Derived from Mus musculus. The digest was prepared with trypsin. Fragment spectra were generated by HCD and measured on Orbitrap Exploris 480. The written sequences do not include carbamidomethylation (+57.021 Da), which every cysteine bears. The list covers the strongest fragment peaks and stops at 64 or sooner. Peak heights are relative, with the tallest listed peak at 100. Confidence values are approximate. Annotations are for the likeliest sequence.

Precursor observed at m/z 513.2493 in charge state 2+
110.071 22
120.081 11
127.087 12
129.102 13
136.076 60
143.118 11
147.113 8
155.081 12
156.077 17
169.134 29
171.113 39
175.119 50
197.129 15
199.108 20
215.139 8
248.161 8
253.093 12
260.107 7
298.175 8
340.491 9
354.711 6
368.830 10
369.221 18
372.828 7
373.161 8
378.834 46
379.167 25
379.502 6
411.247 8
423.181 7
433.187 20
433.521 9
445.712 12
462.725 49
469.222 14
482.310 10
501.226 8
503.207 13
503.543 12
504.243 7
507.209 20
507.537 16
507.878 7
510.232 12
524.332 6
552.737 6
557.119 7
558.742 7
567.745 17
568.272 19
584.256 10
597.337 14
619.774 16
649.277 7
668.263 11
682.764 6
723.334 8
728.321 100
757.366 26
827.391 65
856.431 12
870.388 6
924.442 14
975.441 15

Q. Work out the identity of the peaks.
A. 175.12 = y1; 469.22 = y3; 728.32 = y5; 827.39 = y6; 924.44 = y7; 462.73 = y7 2+; 199.11 = b2; 298.18 = b3; 171.11 = a2; 504.24 = prec-H2O 2+; 136.08 = Imm-Y

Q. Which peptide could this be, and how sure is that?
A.
  TPVCVYMR (almost certain, 99%)